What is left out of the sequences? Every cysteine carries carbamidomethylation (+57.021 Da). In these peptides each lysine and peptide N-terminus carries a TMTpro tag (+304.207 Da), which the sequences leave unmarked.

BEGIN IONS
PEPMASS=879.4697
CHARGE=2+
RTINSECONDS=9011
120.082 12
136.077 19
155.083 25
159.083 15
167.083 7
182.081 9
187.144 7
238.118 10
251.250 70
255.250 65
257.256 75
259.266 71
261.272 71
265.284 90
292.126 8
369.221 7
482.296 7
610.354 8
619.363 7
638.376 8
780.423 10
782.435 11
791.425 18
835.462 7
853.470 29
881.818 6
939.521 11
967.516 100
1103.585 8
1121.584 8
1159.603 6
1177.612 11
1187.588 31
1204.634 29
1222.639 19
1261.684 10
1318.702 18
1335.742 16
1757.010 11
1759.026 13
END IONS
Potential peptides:
- FSVGSANPGTLLQY | 99%
Modified residues: only the fixed ones | Calculated monoisotopic mass: 1756.9320 Da | Bonds covered: 7 of 13 | Neutral mass: 1756.925 Da | Order not fixed by the main ion series: F1-V3, G4-S5, P8-G9, L11-Q13
Fragment ions:
Imm-F	120.082
Imm-Y	136.077
y1	182.081
y2-H2O	292.126
int PGTLL	482.296
int PGTLLQ	610.354
b3	638.376
b5	782.435
y7	791.425
b6-H2O	835.462
b6	853.470
a7	939.521
b7	967.516
b9-H2O	1103.585
b9	1121.584
b10-H2O	1204.634
b10	1222.639
b11-NH3	1318.702

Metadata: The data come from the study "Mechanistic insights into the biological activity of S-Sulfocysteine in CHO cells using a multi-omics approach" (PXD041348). The sample is from Cricetulus griseus. Sample details: run type: fraction series; strain: CHO-K1 GS; material: cells; extract: tryptic peptides, high pH reversed-phase fraction; fraction: fraction 4. The peptides result from digestion with trypsin. The instrument used was timsTOF Pro.